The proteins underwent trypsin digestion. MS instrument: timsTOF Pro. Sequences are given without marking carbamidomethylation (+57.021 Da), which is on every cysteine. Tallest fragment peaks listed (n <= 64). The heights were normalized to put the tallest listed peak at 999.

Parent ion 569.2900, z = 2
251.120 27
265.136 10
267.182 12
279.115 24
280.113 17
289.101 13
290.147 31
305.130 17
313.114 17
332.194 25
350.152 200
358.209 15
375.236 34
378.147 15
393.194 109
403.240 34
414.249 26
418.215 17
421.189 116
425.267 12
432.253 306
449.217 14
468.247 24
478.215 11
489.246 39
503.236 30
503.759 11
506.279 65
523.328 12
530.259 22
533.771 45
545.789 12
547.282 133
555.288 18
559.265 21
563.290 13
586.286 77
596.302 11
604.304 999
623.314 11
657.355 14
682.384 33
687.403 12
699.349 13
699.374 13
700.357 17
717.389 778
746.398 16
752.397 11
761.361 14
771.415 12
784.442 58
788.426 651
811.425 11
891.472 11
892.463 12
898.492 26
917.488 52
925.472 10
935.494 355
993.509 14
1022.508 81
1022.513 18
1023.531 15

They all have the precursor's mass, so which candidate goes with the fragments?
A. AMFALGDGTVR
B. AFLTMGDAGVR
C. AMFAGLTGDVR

Answer A: AMFALGDGTVR.

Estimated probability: 0.99
Fragment annotation:
375.236 → y3
432.253 → y4
547.282 → y5
604.304 → y6
717.389 → y7
788.426 → y8
935.494 → y9
468.247 → y9(2+)
533.771 → y10(2+)
350.152 → b3
421.189 → b4
358.209 → y3-NH3
414.249 → y4-H2O
530.259 → y5-NH3
265.136 → y5-H2O(2+)
586.286 → y6-H2O
699.374 → y7-H2O
700.357 → y7-NH3
917.488 → y9-H2O
393.194 → a4
251.120 → internal MF-CO
279.115 → internal MF
332.194 → internal FAL